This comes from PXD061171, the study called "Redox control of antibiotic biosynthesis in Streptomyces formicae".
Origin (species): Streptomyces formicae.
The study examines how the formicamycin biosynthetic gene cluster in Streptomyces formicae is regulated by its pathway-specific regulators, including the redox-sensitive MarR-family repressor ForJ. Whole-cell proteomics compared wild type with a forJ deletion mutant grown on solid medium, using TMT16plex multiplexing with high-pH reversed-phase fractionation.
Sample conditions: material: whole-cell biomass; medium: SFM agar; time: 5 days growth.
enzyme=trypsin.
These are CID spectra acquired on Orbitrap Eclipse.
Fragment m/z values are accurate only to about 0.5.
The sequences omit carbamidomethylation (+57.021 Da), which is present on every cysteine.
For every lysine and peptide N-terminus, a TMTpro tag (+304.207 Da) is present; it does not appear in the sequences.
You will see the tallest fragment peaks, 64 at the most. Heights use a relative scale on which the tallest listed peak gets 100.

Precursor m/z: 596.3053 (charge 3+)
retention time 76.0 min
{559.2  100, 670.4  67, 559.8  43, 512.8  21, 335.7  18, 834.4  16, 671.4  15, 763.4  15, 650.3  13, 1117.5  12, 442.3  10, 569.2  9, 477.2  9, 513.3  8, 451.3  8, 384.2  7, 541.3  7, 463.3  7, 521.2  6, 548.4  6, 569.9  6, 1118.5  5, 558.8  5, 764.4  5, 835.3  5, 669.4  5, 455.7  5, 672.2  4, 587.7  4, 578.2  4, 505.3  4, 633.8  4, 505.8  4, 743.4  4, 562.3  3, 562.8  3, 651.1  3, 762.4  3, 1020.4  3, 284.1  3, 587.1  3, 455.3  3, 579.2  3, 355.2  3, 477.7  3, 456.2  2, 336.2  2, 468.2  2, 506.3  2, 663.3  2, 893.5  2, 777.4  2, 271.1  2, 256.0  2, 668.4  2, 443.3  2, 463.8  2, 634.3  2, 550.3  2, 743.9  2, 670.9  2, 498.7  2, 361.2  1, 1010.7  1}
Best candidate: HVEPWALECWR
Assignment confidence: firm
PTMs: only the fixed ones
Calculated mass: 1785.8945 Da
Mass error: -0.3 ppm
Bonds covered: 9 of 10
Protein match: DeoR-family transcriptional regulator (KY5_1439c, A0A291Q4N6)
Position in protein: 185-195
Taxon: Streptomyces formicae
Measured neutral mass: 1785.894 Da
Residues whose order the peaks leave open: W10-R11
Labelled peaks:
{559.2  100 (y(8)²⁺), 670.4  67 (b(3)), 559.8  43 (?), 512.8  21 (b(6)²⁺), 335.7  18 (b(3)²⁺), 834.4  16 (y(6)), 671.4  15 (?), 763.4  15 (y(5)), 650.3  13 (y(4)), 1117.5  12 (y(8)), 442.3  10 (b(1)), 569.2  9 (b(7)²⁺), 477.2  9 (b(5)²⁺), 513.3  8 (?), 451.3  8 (?), 384.2  7 (b(4)²⁺), 541.3  7 (b(2)), 463.3  7 (?), 521.2  6 (y(3)), 548.4  6 (?), 569.9  6 (?), 1118.5  5 (y(8) iso1), 558.8  5 (?), 764.4  5 (y(5) iso1), 835.3  5 (y(6) iso1), 669.4  5 (?), 455.7  5 (?), 672.2  4 (?), 587.7  4 (?), 578.2  4 (?), 505.3  4 (?), 633.8  4 (?), 505.8  4 (?), 743.4  4 (?), 562.3  3 (?), 562.8  3 (?), 651.1  3 (y(4) iso1), 762.4  3 (?), 1020.4  3 (y(7)), 284.1  3 (?), 587.1  3 (?), 455.3  3 (?), 579.2  3 (?), 355.2  3 (?), 477.7  3 (?), 456.2  2 (?), 336.2  2 (?), 468.2  2 (?), 506.3  2 (?), 663.3  2 (?), 893.5  2 (?), 777.4  2 (?), 271.1  2 (?), 256.0  2 (?), 668.4  2 (?), 443.3  2 (b(1) iso1), 463.8  2 (?), 634.3  2 (?), 550.3  2 (?), 743.9  2 (?), 670.9  2 (?), 498.7  2 (?), 361.2  1 (y(2)), 1010.7  1 (?)}